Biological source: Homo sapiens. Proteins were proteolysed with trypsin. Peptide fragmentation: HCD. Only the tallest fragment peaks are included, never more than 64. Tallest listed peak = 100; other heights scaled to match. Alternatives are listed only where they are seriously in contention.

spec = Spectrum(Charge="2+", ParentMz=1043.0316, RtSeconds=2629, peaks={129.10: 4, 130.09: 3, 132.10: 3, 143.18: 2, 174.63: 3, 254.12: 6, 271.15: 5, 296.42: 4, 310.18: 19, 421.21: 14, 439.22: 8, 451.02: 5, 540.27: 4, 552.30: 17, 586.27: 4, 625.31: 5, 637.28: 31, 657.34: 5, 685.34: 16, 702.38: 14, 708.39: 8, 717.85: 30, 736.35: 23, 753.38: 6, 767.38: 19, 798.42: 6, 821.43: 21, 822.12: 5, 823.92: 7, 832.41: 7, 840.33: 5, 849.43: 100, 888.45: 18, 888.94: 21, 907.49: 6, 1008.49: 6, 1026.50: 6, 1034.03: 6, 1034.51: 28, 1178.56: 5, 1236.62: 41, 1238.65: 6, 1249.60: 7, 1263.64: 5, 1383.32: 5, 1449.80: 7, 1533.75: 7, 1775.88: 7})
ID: NRHNDVIPTMAQGVIEYK
Posterior probability: 99%
PTMs: none
Calculated mass: 2084.0473 Da
Matched intensity: 81%
Bonds covered: 11 of 17
Protein: [Pyruvate dehydrogenase (acetyl-transferring)] kinase isozyme 1, mitochondrial (PDK1, Q15118)
Protein positions: 147-164
Precursor neutral mass: 2084.049 Da
Fragment assignments: 129.10 y1-H2O, 130.09 y1-NH3, 254.12 b2-NH3, 271.15 b2, 310.18 y2, 421.21 y3-H2O, 439.22 y3, 552.30 y4, 586.27 int. PTMAQG, 625.31 b11²⁺, 637.28 b5, 708.39 y6, 717.85 b13²⁺, 736.35 b6, 767.38 b14²⁺, 821.43 a7, 823.92 b15²⁺, 832.41 b7-NH3, 849.43 b7, 888.45 b16²⁺, 888.94 b16²⁺ 13C, 907.49 y8, 1034.03 prec-H2O²⁺, 1034.51 prec-NH3²⁺, 1178.56 b10, 1236.62 y11, 1249.60 b11, 1533.75 b14, 1775.88 b16